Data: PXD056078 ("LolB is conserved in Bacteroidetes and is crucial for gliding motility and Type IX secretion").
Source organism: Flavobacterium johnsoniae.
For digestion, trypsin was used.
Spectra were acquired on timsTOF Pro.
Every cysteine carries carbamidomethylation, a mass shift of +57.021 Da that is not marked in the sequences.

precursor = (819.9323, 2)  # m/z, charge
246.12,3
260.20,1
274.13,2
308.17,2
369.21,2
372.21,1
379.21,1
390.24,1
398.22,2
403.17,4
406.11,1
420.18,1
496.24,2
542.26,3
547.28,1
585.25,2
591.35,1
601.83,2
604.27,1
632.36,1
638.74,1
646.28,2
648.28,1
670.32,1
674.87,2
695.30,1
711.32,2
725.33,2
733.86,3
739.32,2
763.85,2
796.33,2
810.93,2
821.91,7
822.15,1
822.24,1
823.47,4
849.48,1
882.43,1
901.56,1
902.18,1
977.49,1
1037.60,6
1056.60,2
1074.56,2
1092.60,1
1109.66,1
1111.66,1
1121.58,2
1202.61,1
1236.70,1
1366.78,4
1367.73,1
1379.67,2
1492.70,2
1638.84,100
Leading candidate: CIEQAHGIVLEELK
Conf.: probable
PTMs: only the fixed ones | Elemental formula: C71H119N19O23S | Calculated monoisotopic mass: 1637.8447 Da | Mass error: +3.3 ppm | Intensity explained: 14% | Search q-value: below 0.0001 | Protein match: ATP-dependent Clp protease ATP-binding subunit ClpX (clpX, A0A1J7BT48) | Species: Flavobacterium johnsoniae | Order taken from the database: C1-I2, Q4-A5, I8-L10, L13-K14
Assigned peaks: [(260.20, "y2"), (1037.60, "y9"), (1236.70, "y11"), (274.13, "b2"), (403.17, "b3"), (739.32, "b6"), (796.33, "b7"), (1121.58, "b10"), (1379.67, "b12"), (372.21, "y3-NH3"), (496.24, "b9-NH3^2+"), (711.32, "a6"), (810.93, "prec-H2O^2+")]